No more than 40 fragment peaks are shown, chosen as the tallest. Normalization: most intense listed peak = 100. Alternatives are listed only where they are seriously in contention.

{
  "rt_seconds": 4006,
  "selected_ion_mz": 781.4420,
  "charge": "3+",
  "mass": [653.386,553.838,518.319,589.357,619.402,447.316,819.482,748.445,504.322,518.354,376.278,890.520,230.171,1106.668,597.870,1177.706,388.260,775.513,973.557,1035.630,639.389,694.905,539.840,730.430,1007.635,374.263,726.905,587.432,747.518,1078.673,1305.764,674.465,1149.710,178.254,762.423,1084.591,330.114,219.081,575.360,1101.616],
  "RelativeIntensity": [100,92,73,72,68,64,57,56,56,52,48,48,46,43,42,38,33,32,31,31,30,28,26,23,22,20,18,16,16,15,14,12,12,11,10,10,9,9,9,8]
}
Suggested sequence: (tmt)-K(tmt)STPYAAQM(ox)AAETAAK(tmt)
Reliability: 0.99
Modified residues: a TMT 6/10/11-plex tag on the N-terminus, a TMT 6/10/11-plex tag on K1, oxidation on M9 and a TMT 6/10/11-plex tag on K16
Formula: C94[13C]12H175N22[15N]3O31S
Theoretical neutral mass: 2341.2920 Da
Precursor error: +5.2 ppm
Intensity explained: 83%
Cleavages seen: 14 of 15
Source protein: Small ribosomal subunit protein uS11 (rpsK, B8G1Z2)
Protein positions: 57-72
Ions assigned: {"219.081": "M(ox)A internal", "230.171": "whole tag", "376.278": "y_1", "388.260": "b_3++", "447.316": "y_2", "518.319": "b_5++", "518.354": "y_3", "553.838": "b_6++", "587.432": "b_1", "589.357": "b_7++", "619.402": "y_4", "653.386": "b_8++", "674.465": "b_2", "726.905": "b_9++", "730.430": "y_5-H2O", "747.518": "a_3", "748.445": "y_5", "762.423": "b_10++", "775.513": "b_3", "819.482": "y_6", "890.520": "y_7", "973.557": "y_8-CH4SO", "1007.635": "a_5", "1035.630": "b_5", "1078.673": "a_6", "1101.616": "y_9-CH4SO", "1106.668": "b_6", "1149.710": "a_7", "1177.706": "b_7", "1305.764": "b_8"}

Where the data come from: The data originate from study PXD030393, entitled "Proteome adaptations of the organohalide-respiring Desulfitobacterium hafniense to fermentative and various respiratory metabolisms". The sample derives from Desulfitobacterium hafniense DCB-2. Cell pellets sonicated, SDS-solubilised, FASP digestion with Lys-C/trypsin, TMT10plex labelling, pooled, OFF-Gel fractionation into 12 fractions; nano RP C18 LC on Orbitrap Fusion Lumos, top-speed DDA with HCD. Conditions of this sample: strain: DCB-2; material: cells; extract: OFF-Gel peptide fraction; fraction: 11. The protein sample was treated with trypsin for digestion. Acquisition details: instrument Orbitrap Fusion Lumos, fragmentation HCD.